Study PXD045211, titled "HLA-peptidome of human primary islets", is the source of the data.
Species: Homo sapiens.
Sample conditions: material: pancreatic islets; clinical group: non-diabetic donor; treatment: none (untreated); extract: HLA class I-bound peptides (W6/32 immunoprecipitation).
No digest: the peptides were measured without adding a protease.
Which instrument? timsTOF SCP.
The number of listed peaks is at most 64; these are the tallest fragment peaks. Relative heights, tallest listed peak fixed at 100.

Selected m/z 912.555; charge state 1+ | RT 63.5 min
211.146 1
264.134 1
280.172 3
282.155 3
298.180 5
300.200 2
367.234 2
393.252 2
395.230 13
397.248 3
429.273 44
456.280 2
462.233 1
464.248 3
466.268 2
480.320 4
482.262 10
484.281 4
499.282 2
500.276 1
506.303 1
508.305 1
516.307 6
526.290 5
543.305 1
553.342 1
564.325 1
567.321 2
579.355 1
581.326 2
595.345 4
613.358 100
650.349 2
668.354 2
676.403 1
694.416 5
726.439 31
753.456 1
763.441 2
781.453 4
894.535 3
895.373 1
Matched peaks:
y4: 429.273
y5 +S: 516.307
y6 +P: 613.358
y7 +L: 726.439
b3 +SVL: 300.200
b4 +P: 397.248
b5 +S: 484.281
b6 +P: 581.326
b7 +L: 694.416
b8 +S: 781.453
y6-H2O: 595.345
b5-H2O: 466.268
b7-H2O: 676.403
b8-H2O: 763.441
a5: 456.280
a6: 553.342
a8: 753.456
precursor-H2O: 894.535
internal LP: 211.146
internal LPS-H2O: 280.172
internal LPS: 298.180
internal LPSP: 395.230
internal PSPLS: 482.262
Candidate peptides: {"SVLPSPLSI": 0.99}
Modifications: none; Chemical formula: C42H73N9O13; Monoisotopic mass: 911.5328 Da; Share of listed intensity explained: 88%; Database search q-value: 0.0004